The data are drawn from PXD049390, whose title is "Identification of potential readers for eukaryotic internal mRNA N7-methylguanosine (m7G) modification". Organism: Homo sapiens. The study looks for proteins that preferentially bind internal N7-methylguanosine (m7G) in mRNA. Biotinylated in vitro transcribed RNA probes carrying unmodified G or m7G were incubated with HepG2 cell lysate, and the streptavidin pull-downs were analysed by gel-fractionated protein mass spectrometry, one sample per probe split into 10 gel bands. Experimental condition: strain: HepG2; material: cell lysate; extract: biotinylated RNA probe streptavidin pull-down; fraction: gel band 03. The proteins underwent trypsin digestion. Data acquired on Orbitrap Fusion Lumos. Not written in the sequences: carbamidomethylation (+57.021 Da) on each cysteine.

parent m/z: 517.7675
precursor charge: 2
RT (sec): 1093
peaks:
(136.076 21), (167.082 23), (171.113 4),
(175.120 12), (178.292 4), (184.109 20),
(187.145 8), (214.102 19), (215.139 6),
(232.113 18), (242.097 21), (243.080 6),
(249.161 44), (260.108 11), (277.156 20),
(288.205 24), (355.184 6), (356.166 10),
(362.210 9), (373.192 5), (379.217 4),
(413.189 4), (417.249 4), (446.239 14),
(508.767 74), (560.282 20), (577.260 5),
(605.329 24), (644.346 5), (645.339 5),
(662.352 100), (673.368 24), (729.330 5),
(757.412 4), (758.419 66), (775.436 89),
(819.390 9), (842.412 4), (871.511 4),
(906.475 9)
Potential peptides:
#1 QMLGSTELR [0.99]
Modified residues: none
Calculated monoisotopic mass: 1033.5226 Da
Share of listed intensity explained: 57%
Cleavages seen: 7 of 8
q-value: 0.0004
Source protein: TATA box-binding protein-associated factor RNA polymerase I subunit C (TAF1C, Q15572)
Protein positions: 662-670
Neutral mass: 1033.520 Da
Peak assignments: y1 = 175.120, y2 = 288.205, y3 = 417.249, y5 = 605.329, y6 = 662.352, y7 = 775.436, y8 = 906.475, b2 = 260.108, b3 = 373.192, y6-H2O = 644.346, y7-H2O^2+ = 379.217, b2-H2O = 242.097, b2-NH3 = 243.080, b3-H2O = 355.184, b3-NH3 = 356.166, b4-NH3 = 413.189, b7-H2O = 729.330, b8-H2O = 842.412, a2 = 232.113, parent-H2O^2+ = 508.767, internal LG = 171.113